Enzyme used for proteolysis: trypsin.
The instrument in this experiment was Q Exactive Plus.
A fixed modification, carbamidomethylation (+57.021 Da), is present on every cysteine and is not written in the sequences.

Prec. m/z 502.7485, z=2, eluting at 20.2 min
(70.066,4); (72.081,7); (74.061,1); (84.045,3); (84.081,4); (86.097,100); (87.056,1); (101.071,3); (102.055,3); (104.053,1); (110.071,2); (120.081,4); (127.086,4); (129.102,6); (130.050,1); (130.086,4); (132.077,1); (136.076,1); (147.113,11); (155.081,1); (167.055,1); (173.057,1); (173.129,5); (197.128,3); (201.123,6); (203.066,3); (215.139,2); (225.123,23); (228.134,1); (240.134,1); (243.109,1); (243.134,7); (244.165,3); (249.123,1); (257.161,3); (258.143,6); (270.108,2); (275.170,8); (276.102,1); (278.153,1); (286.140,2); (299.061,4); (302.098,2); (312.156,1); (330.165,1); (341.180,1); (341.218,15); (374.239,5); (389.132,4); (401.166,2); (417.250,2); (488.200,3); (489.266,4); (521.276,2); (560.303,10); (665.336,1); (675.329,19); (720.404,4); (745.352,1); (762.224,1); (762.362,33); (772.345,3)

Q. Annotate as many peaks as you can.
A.
147.113,y1
275.170,y2
374.239,y3
489.266,y4
560.303,y5
675.329,y6
762.362,y7
130.050,b1
243.134,b2
330.165,b3
129.102,y1-H2O
130.086,y1-NH3
257.161,y2-H2O
258.143,y2-NH3
225.123,b2-H2O
312.156,b3-H2O
102.055,a1
215.139,a2
173.129,int(LS-CO)
201.123,int(LS)
203.066,int(SD)
228.134,int(VQ)
286.140,int(ADV)
302.098,int(DAD)
389.132,int(SDAD)
401.166,int(DADV)
72.081,V immonium
84.045,Q-NH3 immonium
84.081,K-NH3 immonium
86.097,L/I immonium
101.071,Q immonium

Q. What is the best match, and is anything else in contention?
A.
#1 [Acetyl]-SLSDADVQK | 0.99

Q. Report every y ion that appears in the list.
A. y1, y2, y3, y4, y5, y6 and y7.

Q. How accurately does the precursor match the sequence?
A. Error +0.2 ppm vs. calculated m/z 502.7484.